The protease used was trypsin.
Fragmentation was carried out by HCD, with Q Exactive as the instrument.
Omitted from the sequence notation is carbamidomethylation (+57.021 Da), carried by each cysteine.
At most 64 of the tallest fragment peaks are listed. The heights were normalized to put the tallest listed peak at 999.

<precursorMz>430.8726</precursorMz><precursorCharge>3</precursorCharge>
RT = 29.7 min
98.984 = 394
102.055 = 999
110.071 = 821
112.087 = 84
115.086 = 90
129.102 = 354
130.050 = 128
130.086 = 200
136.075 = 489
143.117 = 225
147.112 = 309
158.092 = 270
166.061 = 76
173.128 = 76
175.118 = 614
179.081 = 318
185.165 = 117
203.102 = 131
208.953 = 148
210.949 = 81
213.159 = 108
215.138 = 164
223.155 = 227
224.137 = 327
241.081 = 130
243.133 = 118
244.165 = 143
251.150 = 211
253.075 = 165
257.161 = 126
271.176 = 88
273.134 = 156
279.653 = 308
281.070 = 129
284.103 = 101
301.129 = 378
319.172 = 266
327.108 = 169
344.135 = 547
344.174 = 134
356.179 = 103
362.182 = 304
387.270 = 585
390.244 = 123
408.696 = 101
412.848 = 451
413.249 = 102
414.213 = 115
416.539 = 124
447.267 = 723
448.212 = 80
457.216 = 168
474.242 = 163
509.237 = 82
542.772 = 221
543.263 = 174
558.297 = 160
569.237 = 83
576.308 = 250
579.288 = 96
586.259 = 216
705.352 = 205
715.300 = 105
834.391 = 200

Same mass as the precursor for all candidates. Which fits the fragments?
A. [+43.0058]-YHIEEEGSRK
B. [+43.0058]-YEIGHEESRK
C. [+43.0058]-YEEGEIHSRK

Candidate A: [+43.0058]-YHIEEEGSRK.

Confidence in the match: 0.85
Labelled peaks: 102.055 -> Imm-E, 110.071 -> Imm-H, 112.087 -> Imm-R-NH3, 129.102 -> y1-H2O, 130.086 -> y1-NH3, 136.075 -> Imm-Y, 147.112 -> y1, 179.081 -> a1, 215.138 -> internal IE-CO, 223.155 -> internal HI-CO, 224.137 -> y4(2+), 243.133 -> internal IE, 251.150 -> internal HI, 279.653 -> y5-H2O(2+), 344.135 -> b2, 344.174 -> y6-H2O(2+), 362.182 -> y9(3+), 390.244 -> y3, 408.696 -> y7-H2O(2+), 447.267 -> y4, 457.216 -> b3, 474.242 -> y8(2+), 509.237 -> internal HIEE, 542.772 -> y9(2+), 558.297 -> y5-H2O, 576.308 -> y5, 586.259 -> b4, 705.352 -> y6, 715.300 -> b5, 834.391 -> y7